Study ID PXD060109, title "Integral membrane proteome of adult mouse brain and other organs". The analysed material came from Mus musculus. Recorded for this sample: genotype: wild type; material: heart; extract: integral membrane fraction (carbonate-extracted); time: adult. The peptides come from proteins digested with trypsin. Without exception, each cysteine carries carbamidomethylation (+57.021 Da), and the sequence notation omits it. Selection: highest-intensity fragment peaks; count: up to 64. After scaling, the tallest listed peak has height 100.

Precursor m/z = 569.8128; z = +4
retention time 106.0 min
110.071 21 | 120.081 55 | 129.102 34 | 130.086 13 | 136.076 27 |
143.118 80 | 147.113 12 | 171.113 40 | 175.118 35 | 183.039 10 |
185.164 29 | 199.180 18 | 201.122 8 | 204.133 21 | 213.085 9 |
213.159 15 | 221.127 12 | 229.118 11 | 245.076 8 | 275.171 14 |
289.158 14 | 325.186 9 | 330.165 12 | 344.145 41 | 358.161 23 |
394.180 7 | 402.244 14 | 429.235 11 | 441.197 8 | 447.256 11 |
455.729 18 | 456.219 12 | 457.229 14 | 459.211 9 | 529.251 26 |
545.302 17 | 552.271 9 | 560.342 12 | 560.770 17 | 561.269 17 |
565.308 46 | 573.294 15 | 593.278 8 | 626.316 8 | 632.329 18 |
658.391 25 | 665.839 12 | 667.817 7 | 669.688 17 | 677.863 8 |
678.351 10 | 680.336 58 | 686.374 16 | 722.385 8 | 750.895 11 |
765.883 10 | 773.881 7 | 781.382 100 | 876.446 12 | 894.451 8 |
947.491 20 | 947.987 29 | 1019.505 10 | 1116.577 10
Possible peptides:
* AVVLAANHFGRFFTGQITAAGK | very likely, 90%
Modifications: none
Molecular formula: C105H162N30O27
Mass error: -0.2 ppm
Intensity explained: 37%
Bond coverage: 10 of 21
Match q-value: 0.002
Species: Mus musculus
Observed mass: 2275.222 Da
Fragment ions: 147.113 y1 | 204.133 y2 | 275.171 y3 | 447.256 y5 | 560.342 y6 | 750.895 y14^2 | 876.446 y16^2 | 947.491 y18^2 | 669.688 y19^3 | 171.113 b2 | 129.102 y1-H2O | 130.086 y1-NH3 | 143.118 a2 | 565.308 p-H2O^4 | 394.180 int AANH | 110.071 Imm-H | 120.081 Imm-F | 947.987 y18^2 isotope